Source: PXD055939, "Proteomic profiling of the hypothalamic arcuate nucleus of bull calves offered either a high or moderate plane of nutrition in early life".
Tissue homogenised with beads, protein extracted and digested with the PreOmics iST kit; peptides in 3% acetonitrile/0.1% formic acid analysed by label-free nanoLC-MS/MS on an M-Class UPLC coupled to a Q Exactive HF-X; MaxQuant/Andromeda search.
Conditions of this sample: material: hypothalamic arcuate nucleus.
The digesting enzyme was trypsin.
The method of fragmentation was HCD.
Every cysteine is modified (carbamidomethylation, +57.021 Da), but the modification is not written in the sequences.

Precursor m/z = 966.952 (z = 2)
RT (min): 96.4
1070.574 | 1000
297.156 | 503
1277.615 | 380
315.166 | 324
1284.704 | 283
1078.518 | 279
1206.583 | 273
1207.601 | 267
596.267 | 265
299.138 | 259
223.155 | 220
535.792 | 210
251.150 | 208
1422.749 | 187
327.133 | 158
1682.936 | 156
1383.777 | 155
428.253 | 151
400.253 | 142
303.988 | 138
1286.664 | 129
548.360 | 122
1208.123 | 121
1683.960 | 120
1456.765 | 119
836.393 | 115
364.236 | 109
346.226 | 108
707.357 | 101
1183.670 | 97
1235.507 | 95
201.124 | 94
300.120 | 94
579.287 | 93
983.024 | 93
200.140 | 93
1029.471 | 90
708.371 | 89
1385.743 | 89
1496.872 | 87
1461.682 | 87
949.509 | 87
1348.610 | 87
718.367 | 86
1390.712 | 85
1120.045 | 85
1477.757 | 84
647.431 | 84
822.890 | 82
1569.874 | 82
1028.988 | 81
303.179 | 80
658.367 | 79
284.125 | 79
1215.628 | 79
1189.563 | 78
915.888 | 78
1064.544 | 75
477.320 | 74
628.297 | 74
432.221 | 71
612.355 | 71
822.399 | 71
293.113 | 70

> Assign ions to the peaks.
m/z 303.179: y3 +AGR
m/z 432.221: y4 +E
m/z 579.287: y5 +F
m/z 707.357: y6 +Q
m/z 836.393: y7 +E
m/z 1078.518: y9 +LE
m/z 1206.583: y10 +Q
m/z 1277.615: y11 +A
m/z 1390.712: y12 +L
m/z 1477.757: y13 +S
m/z 327.133: b2 +YY
m/z 1189.563: y10-17
m/z 299.138: a2

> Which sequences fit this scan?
{"YYESLAQLEEQFEAGR": "99%"}

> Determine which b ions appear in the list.
b2.